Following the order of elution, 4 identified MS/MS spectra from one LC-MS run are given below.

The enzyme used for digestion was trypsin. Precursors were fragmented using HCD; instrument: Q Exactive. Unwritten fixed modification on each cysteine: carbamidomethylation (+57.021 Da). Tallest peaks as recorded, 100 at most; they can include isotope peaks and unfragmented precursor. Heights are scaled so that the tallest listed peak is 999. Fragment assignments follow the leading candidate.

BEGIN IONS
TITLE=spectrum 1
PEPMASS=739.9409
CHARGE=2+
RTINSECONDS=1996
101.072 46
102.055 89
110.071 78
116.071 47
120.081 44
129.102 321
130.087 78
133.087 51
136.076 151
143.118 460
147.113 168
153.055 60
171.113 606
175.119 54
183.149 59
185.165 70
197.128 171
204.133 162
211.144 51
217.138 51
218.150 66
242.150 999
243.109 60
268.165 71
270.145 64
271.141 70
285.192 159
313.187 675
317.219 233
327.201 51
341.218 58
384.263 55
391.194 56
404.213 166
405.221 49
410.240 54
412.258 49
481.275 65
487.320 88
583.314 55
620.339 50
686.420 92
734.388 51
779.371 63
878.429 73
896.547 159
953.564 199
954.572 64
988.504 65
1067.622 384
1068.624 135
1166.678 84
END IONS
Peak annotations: 147.113 -> y1+, 204.133 -> y2+, 317.219 -> y3+, 487.320 -> y5+, 686.420 -> y7+, 896.547 -> y9+, 953.564 -> y10+, 1067.622 -> y11+, 1166.678 -> y12+, 171.113 -> b2+, 242.150 -> b3+, 313.187 -> b4+, 412.258 -> b5+, 583.314 -> b7+, 129.102 -> y1-H2O+, 130.087 -> y1-NH3+, 143.118 -> a2+, 285.192 -> a4+, 384.263 -> a5+, 183.149 -> int(PI-CO), 211.144 -> int(PI), 268.165 -> int(GPI), 271.141 -> int(VNG), 341.218 -> int(VAAV), 410.240 -> int(PIAQ), 481.275 -> int(PIAQA), 101.072 -> immonium Q, 954.572 -> y10+ isotope, 1068.624 -> y11+ isotope
Candidate: AVAAVNGPIAQAVLGK, probability 99%

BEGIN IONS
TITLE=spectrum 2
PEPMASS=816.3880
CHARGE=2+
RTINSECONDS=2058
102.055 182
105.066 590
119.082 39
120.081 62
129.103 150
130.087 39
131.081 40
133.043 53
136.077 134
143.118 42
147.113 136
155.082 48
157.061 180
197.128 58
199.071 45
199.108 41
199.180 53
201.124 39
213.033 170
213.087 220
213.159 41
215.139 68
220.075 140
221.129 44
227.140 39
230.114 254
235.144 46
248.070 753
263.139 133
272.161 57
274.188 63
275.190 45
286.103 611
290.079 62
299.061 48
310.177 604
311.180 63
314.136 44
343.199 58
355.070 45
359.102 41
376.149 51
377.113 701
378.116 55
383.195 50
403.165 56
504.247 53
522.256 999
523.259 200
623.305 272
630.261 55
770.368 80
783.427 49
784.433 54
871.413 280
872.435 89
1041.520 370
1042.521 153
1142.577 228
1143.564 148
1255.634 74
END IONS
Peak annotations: 147.113 -> y1+, 310.177 -> y2+, 522.256 -> y4+, 623.305 -> y5+, 770.368 -> y6+, 871.413 -> y7+, 1041.520 -> y9+, 1142.577 -> y10+, 248.070 -> b2+, 377.113 -> b3+, 129.103 -> y1-H2O+, 130.087 -> y1-NH3+, 504.247 -> y4-H2O+, 359.102 -> b3-H2O+, 630.261 -> b6-H2O+, 220.075 -> a2+, 197.128 -> int(LT-H2O), 199.108 -> int(TP), 213.087 -> int(PD), 215.139 -> int(LT), 272.161 -> int(LTG), 290.079 -> int(CE), 314.136 -> int(TPD), 376.149 -> int(PDY), 403.165 -> int(CEL), 102.055 -> immonium E, 120.081 -> immonium F, 133.043 -> immonium C(cam), 136.077 -> immonium Y, 311.180 -> y2+ isotope, 378.116 -> b3+ isotope, 523.259 -> y4+ isotope, 1042.521 -> y9+ isotope
Candidate: SCELTGITFTPDYK, probability 99%

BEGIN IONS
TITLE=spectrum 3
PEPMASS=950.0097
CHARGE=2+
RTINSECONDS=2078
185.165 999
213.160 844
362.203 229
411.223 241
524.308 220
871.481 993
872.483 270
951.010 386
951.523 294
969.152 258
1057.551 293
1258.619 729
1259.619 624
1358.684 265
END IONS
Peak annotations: 362.203 -> y4+, 871.481 -> y9+, 1057.551 -> y11+, 1258.619 -> y13+, 213.160 -> b2+, 411.223 -> b4-H2O+, 524.308 -> b5-H2O+, 185.165 -> a2+, 872.483 -> y9+ isotope, 1259.619 -> y13+ isotope
Candidate: VIESLVNSGEPLGLEAGSK, probability 90%

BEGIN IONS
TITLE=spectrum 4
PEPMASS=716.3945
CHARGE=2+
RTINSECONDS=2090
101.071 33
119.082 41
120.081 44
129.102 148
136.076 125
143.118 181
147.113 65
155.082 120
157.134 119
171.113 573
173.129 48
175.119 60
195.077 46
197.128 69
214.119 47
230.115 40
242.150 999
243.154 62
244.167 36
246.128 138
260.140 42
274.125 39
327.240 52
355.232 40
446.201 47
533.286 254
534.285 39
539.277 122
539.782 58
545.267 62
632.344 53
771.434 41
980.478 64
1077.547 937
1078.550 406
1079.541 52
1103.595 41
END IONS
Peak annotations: 175.119 -> y1+, 533.286 -> y5+, 632.344 -> y6+, 1077.547 -> y10+, 539.277 -> y10++, 171.113 -> b2+, 242.150 -> b3+, 355.232 -> b4+, 143.118 -> a2+, 327.240 -> a4+, 155.082 -> int(PG), 197.128 -> int(VP), 446.201 -> int(PGYQ), 101.071 -> immonium Q, 120.081 -> immonium F, 136.076 -> immonium Y, 243.154 -> b3+ isotope, 534.285 -> y5+ isotope, 539.782 -> y10++ isotope, 1078.550 -> y10+ isotope
Candidate: AVAIPGYQVPFGGR, probability 99%